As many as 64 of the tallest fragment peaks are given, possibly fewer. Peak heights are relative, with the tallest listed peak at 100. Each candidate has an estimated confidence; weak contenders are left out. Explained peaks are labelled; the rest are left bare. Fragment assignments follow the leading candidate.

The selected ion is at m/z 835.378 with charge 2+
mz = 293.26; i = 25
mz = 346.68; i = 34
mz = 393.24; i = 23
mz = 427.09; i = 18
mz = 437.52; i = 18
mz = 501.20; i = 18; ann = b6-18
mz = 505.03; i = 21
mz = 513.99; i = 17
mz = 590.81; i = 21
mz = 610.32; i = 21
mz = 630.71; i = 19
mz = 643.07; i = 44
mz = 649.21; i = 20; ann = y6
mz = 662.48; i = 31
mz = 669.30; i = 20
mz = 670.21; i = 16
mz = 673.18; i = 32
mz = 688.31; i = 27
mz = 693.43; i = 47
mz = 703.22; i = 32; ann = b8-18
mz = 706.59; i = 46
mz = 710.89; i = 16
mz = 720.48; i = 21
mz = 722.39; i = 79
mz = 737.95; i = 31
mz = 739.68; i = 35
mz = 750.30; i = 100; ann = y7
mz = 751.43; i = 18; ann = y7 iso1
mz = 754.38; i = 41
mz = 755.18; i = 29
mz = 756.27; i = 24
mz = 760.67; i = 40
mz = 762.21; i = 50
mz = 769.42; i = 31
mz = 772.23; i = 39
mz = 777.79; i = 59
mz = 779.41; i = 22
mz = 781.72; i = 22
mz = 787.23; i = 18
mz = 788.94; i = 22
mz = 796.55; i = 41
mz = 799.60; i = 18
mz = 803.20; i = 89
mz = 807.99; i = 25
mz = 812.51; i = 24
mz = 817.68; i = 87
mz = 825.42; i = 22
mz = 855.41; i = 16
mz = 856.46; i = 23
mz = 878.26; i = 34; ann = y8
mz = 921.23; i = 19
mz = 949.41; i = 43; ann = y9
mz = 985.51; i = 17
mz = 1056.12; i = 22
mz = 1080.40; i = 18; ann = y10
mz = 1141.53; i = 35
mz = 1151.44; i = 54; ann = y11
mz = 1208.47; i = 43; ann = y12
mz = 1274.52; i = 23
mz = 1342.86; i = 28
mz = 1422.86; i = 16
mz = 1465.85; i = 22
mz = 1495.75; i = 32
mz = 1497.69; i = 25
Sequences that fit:
- GM(+15.99)GSLGAMAQTQGSSDR: secure
Theoretical neutral mass: 1668.7196 Da | Share of listed intensity explained: 19% | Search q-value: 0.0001 | Precursor neutral mass: 1668.741 Da | Residues the ladder does not order: G1-L5, Q12-R17

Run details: Cells washed in phosphate buffer, sonicated, proteins precipitated with 2D Clean-Up kit, resuspended in urea buffer; label-free LC-MS/MS on Orbitrap Fusion. Conditions of this sample: organism: Azotobacter chroococcum; strain: NCIMB 8003; material: cells. The proteins were cleaved with trypsin. The measurements used Orbitrap Fusion as the mass spectrometer and CID for fragmentation. Fragment masses are of low resolution, good to about 0.5 m/z.